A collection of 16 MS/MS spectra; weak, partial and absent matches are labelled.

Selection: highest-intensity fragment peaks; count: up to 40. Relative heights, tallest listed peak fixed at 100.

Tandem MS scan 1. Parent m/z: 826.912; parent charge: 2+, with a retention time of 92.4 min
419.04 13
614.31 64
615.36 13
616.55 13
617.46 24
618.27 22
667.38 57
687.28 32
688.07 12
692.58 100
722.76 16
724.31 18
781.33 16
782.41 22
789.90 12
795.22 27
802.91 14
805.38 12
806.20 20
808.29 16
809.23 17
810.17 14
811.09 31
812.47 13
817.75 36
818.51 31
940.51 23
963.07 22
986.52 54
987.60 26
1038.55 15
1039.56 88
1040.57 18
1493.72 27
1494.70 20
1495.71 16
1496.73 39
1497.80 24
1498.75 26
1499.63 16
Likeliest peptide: [+304.2071]-C[+57.0215]SDC[+57.0215]LVPNEVR
Match probability: 0.25
Alternative assignments: none found
Assignments:
- y5, 614.31
- y5 iso1, 615.36
- b3, 667.38
- precursor-H2O++, 817.75
- b5, 940.51
- y8, 986.52
- y8 iso1, 987.60
- b6, 1039.56
- b6 iso1, 1040.57

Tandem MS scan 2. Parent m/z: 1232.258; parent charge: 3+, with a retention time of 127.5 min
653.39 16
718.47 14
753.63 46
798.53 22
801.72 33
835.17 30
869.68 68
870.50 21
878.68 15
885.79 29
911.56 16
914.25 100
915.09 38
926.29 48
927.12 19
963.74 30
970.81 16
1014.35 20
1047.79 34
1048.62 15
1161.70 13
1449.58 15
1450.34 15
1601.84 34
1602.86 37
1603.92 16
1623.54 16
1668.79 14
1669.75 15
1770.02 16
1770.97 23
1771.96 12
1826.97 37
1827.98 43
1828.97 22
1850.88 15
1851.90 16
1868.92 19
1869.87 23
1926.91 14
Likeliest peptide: [+304.2071]-NSMHVDMADEAYSIGPAPSQQSYLSMEK[+304.2071]
Match probability: 0.90
Alternative assignments: none found
Matched intensity: 67%
Bonds covered: 10 of 27
Assignments:
- b9++, 653.39
- b11++, 753.63
- y4, 798.53
- y11++, 801.72
- b12++, 835.17
- b13++, 878.68
- y13++, 885.79
- y5, 911.56
- y14++, 914.25
- b15++, 963.74
- y15++, 970.81
- y16++, 1014.35
- b17++, 1047.79
- y7, 1161.70
- b24++, 1449.58
- y11, 1601.84
- y11 iso1, 1602.86
- b12, 1668.79
- b12 iso1, 1669.75
- y13, 1770.02
- y14, 1826.97
- y14 iso1, 1827.98
- b14-H2O, 1850.88
- b14-H2O iso1, 1851.90
- b14, 1868.92
- b14 iso1, 1869.87

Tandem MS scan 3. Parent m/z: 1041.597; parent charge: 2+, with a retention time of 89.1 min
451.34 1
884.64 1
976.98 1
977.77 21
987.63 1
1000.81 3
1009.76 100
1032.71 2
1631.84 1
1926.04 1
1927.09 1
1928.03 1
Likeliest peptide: [+304.2071]-FK[+304.2071]M[+15.9949]PEM[+15.9949]NIK[+304.2071]
Match probability: 0.90
Alternative assignments: none found
Matched intensity: 4%
Bonds covered: 2 of 8
Assignments:
- y1, 451.34
- b2, 884.64
- precursor-H2O++, 1032.71
- b8, 1631.84

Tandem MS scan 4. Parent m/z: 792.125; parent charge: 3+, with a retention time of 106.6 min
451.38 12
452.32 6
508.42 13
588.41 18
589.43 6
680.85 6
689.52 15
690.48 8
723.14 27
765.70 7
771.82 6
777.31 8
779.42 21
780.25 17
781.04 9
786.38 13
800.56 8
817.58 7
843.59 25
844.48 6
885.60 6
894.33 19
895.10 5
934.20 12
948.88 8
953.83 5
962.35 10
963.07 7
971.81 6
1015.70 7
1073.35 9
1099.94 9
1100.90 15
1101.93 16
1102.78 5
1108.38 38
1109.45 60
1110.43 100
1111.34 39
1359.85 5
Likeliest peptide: [+304.2071]-FK[+304.2071]MPSMNIQTHK[+304.2071]
Match probability: 0.99
Alternative assignments: none found
Matched intensity: 35%
Bonds covered: 7 of 11
Assignments:
- y1, 451.38
- b3++, 508.42
- y2 or y7++, 588.41
- y9++, 680.85
- y3, 689.52
- y3 iso1, 690.48
- b7++, 723.14
- b8++, 779.42
- precursor-H2O+++, 786.38
- y4-NH3, 800.56
- y4, 817.58
- b9++, 843.59
- b10++, 894.33
- y11++, 962.35
- b3, 1015.70
- y9, 1359.85

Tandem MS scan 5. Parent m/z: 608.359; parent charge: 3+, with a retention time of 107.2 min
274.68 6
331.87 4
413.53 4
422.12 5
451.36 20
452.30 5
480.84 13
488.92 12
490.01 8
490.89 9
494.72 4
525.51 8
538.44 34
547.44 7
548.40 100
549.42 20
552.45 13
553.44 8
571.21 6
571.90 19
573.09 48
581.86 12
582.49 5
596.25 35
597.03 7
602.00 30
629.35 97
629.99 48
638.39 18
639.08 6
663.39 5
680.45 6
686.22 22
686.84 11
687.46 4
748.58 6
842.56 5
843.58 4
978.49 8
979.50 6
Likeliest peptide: unassigned

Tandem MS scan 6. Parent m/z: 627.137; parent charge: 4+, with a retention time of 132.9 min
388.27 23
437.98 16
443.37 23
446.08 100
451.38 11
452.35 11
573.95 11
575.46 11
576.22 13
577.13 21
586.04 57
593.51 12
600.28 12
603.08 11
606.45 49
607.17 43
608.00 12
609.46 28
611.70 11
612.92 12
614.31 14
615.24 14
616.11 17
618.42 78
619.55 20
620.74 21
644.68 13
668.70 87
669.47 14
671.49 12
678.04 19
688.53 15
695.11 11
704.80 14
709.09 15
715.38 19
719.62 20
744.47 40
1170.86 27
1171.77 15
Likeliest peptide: [+304.2071]-DLVASLK[+304.2071]PGTQVIVLSTR
Match probability: 0.30
Alternative assignments: none found
Assignments:
- y5, 575.46
- y11++, 586.04
- b3-H2O, 614.31
- b7++, 668.70
- y6-NH3, 671.49
- y6, 688.53
- y11, 1170.86
- y11 iso1, 1171.77

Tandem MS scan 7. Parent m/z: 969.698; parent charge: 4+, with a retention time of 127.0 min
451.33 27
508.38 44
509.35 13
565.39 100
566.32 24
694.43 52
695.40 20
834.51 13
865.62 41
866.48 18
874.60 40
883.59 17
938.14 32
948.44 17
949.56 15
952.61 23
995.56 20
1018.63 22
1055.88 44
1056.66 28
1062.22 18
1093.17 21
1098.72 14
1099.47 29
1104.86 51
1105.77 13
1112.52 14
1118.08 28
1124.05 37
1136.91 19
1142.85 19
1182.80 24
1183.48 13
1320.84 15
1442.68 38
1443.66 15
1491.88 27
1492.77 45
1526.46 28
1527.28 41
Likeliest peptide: none found

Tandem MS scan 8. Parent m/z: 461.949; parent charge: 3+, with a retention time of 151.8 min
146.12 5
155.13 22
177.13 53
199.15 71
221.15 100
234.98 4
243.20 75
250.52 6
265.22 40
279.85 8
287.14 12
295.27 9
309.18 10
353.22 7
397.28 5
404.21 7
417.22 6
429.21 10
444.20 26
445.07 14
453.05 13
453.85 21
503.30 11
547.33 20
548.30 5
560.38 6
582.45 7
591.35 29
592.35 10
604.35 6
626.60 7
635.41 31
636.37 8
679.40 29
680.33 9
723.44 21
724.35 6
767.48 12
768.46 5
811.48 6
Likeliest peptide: none found

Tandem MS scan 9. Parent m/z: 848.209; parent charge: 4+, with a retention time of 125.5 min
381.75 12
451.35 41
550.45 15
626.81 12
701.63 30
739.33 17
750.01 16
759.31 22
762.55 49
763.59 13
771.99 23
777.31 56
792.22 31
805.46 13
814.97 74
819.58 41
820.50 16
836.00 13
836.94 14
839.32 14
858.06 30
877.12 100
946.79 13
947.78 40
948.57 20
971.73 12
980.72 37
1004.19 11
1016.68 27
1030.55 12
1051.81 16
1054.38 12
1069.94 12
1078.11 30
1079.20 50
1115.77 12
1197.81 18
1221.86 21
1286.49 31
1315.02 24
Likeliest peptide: [+304.2071]-IDDFK[+304.2071]AEDFQIEGYNPHPTIK[+304.2071]
Match probability: 0.70
Alternative assignments: none found
Assignments:
- y4++, 381.75
- y1, 451.35
- y4, 762.55
- y4 iso1, 763.59
- b8++, 771.99
- b17+++, 877.12
- b20+++, 980.72
- b12++, 1030.55
- b15++, 1197.81
- b17++, 1315.02

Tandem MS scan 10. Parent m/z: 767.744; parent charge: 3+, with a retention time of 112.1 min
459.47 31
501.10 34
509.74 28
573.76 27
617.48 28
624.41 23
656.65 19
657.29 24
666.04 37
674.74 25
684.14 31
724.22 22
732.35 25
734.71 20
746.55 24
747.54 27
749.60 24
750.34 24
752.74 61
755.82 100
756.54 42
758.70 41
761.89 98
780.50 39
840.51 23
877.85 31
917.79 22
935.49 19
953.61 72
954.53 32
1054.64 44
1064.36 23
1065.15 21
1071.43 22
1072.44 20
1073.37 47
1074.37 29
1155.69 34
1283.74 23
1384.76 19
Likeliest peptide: [+304.2071]-LQAYHTQTTPLIEYYR
Match probability: 0.98
Alternative assignments: none found
Matched intensity: 38%
Bonds covered: 8 of 15
Assignments:
- b5++, 459.47
- b6++, 509.74
- b7++, 573.76
- b3, 617.48
- b8++, 624.41
- b9-H2O++, 666.04
- b9++, 674.74
- b4, 780.50
- y7-H2O, 935.49
- y7, 953.61
- y7 iso1, 954.53
- y8, 1054.64
- b15++, 1064.36
- y9, 1155.69
- y10, 1283.74
- y11, 1384.76

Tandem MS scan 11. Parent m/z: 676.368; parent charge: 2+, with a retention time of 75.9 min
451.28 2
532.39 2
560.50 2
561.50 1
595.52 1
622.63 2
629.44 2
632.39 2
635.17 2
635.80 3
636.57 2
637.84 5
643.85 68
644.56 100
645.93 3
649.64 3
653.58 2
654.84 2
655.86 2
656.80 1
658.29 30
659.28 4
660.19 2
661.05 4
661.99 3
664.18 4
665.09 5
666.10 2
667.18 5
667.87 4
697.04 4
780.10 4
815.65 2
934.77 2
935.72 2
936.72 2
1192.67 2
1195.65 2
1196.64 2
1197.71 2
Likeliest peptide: no confident match

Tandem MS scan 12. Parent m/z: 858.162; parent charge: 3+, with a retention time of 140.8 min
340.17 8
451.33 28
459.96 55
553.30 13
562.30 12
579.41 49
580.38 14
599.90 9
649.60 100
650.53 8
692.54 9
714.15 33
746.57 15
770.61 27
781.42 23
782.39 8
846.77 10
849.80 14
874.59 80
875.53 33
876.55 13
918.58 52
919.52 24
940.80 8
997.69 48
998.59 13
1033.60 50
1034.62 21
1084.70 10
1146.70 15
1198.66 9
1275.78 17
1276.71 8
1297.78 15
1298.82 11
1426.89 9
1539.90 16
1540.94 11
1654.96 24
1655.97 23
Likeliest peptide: no reliable match

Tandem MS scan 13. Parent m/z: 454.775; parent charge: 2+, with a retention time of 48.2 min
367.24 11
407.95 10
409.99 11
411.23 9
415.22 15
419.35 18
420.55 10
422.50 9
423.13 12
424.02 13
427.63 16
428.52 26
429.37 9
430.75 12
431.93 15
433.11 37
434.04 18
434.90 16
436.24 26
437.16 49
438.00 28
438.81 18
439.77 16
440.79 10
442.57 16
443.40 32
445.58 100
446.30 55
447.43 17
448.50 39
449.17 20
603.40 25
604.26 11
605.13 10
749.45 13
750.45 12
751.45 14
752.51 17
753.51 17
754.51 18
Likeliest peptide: none found

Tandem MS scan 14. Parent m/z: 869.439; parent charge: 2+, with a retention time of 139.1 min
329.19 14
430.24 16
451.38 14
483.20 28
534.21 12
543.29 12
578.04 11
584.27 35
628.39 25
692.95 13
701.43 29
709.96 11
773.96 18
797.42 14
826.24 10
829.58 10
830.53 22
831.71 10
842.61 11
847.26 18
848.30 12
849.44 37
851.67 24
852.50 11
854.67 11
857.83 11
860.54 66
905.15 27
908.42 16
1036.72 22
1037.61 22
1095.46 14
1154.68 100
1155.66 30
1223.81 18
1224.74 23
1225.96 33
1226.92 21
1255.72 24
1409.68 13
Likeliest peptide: not identified

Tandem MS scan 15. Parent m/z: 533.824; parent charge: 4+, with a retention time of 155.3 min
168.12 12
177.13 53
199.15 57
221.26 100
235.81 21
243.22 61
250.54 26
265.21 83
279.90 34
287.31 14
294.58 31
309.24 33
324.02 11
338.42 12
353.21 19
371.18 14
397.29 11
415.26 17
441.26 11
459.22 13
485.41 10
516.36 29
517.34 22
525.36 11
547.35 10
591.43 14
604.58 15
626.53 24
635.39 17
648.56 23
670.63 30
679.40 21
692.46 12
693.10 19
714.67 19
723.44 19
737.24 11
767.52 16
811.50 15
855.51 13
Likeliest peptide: none found

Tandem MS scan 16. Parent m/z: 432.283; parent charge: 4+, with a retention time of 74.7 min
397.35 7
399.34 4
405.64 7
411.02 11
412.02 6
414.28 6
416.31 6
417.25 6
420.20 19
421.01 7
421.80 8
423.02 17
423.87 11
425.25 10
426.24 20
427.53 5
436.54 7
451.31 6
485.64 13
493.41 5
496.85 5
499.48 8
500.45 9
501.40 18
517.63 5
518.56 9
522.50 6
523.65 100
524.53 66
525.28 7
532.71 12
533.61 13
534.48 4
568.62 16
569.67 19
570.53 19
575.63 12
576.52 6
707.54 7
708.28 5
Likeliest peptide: no reliable match

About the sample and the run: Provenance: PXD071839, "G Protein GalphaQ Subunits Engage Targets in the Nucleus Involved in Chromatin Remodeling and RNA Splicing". Biological source: Homo sapiens. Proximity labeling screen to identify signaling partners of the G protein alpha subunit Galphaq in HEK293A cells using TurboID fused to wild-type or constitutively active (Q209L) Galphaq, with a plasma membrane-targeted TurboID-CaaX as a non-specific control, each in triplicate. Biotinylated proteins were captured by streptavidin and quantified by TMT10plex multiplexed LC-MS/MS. Experimental condition: strain: HEK293A; material: cells; extract: streptavidin pulldown of biotinylated proteins; multiplexed conditions: Galphaq(Q209L)-TurboID, Galphaq(wild type)-TurboID, TurboID-CaaX control. Protein cleavage by trypsin. Tandem mass spectra were obtained on Orbitrap Fusion by means of CID fragmentation. Low-resolution MS/MS; allow 0.5 m/z on fragment masses.